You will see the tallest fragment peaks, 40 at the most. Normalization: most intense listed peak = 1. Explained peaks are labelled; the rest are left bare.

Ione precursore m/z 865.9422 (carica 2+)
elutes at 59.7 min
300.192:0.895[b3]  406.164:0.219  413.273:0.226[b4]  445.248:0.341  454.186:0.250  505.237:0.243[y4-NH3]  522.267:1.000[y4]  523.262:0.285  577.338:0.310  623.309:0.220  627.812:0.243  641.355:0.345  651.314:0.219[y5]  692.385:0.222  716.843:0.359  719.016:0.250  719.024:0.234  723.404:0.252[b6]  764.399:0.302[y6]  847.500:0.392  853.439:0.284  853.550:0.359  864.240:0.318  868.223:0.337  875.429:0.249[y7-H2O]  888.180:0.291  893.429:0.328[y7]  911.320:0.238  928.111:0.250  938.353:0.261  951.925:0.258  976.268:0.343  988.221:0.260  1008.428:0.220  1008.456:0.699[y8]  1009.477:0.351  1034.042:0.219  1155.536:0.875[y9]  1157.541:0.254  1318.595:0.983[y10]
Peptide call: SIVLYFDELESPYR
P(correct): 99%
Alternative assignments: -
Modified residues: none; Molecular formula: C81H119N17O25; Precursor mass error: +7.8 ppm; Matched intensity: 44%; Cleavages seen: 8 of 13; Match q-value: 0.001; Source protein: ATP-binding protein (NEF87_004730, A0ABY6HY34); Organism: Candidatus Lokiarchaeum

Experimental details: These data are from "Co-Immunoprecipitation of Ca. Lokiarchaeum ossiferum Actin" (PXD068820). The analysed material came from Candidatus Lokiarchaeum ossiferum. Sample conditions: material: formaldehyde-crosslinked cell lysate; treatment: anti-Lokiactin antibody pull-down; extract: immunoprecipitation, on-bead digest. Enzyme: trypsin. Data were collected on timsTOF HT.